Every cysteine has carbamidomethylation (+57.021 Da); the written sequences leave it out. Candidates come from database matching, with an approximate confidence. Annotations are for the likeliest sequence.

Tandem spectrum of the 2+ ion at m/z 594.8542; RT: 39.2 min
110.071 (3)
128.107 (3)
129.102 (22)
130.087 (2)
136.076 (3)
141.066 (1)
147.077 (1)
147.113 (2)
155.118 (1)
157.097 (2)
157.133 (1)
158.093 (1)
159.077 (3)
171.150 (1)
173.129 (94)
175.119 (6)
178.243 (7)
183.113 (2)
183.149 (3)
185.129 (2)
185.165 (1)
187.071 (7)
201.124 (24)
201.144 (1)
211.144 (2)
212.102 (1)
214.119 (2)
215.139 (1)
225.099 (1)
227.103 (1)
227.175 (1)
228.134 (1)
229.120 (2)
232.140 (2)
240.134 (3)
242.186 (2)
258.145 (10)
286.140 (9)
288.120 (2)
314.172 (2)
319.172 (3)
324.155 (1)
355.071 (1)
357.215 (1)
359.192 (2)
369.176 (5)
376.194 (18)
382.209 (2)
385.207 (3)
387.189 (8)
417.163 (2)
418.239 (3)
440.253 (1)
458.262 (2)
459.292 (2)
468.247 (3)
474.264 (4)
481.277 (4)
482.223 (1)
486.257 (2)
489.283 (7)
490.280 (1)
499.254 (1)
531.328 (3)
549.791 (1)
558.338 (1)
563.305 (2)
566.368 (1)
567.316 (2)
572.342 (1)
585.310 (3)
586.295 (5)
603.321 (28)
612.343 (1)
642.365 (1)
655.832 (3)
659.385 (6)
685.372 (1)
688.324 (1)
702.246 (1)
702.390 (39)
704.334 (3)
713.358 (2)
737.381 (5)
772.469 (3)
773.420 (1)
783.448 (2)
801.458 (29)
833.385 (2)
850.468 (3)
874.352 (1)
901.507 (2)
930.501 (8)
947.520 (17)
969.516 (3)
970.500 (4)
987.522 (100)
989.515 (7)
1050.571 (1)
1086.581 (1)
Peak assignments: 129.10 -> y1-H2O | 130.09 -> y1-NH3 | 136.08 -> Imm-Y | 147.11 -> y1 | 242.19 -> b2 | 459.29 -> y5 | 474.26 -> y9^2 | 737.38 -> y7 | 783.45 -> b7-H2O | 801.46 -> b7 | 850.47 -> y8 | 930.50 -> y9-NH3 | 947.52 -> y9
Hits:
  LKPLYDAAGIK (confidence 80%)
Precursor neutral mass: 1187.694 Da

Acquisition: The biological source of the sample is Moorella thermoacetica ATCC 39073. Experimental condition: strain: ATCC 39073. Protease: trypsin. The peptide ions were fragmented by HCD; the mass spectrometer was Orbitrap Fusion Lumos.